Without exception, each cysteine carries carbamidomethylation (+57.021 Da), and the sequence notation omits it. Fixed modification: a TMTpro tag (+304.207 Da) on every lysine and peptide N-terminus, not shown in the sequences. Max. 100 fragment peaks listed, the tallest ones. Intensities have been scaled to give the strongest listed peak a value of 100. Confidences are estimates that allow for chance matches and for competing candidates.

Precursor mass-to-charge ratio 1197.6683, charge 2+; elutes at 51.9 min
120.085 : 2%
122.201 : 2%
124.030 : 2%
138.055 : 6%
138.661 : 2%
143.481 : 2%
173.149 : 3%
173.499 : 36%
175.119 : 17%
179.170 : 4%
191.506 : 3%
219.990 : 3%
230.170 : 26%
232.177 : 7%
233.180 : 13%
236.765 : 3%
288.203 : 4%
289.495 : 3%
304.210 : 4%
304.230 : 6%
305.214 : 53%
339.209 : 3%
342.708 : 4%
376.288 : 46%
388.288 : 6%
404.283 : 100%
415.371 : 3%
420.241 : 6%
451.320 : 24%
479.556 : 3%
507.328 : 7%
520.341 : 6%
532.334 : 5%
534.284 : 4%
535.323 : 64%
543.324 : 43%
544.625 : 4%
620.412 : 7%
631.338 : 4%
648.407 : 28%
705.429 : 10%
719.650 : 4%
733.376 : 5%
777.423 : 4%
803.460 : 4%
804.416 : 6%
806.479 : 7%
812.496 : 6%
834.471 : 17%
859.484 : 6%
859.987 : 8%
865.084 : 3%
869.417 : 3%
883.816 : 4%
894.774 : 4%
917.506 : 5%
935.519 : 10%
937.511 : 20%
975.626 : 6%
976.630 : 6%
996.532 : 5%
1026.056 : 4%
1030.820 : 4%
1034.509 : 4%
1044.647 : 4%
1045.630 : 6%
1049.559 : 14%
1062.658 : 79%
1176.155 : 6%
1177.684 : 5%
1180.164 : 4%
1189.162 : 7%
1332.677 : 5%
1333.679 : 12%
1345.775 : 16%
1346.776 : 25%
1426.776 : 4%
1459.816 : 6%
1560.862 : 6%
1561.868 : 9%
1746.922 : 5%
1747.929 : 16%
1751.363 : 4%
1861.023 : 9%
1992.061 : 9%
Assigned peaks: 175.12 -> y1 | 288.20 -> y2 | 305.21 -> whole tag | 376.29 -> a1 | 404.28 -> b1 | 507.33 -> a2 | 520.34 -> internal SK | 535.32 -> b2 | 543.32 -> y5 | 620.41 -> a3 | 648.41 -> b3 | 705.43 -> b4 | 803.46 -> internal PADSK | 806.48 -> a5 | 834.47 -> b5 | 917.51 -> b6-H2O | 935.52 -> b6 | 975.63 -> y6 | 976.63 -> y6 13C | 1044.65 -> y7-H2O | 1045.63 -> y7-NH3 | 1049.56 -> b7 | 1062.66 -> y7 | 1177.68 -> y8 | 1189.16 -> prec-NH3^2 | 1332.68 -> b10 | 1345.78 -> y10 | 1346.78 -> y10 13C | 1459.82 -> y11 | 1560.86 -> y12 | 1561.87 -> y12 13C | 1746.92 -> y14
Matches:
- VMLGETNPADSKPGTIR 99%
Modified residues: only the fixed ones | Molecular formula: C91[13C]14H178N24[15N]4O32S | Monoisotopic mass: 2393.3234 Da | Matched intensity: 64% | Measured neutral mass: 2393.322 Da | Order taken from the database: P8-A9, P13-T15

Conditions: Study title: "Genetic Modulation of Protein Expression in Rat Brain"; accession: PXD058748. Source organism: Rattus norvegicus. Conditions of this sample: material: whole brain. The protein sample was treated with trypsin for digestion. Instrument = Orbitrap Fusion; fragmentation = HCD.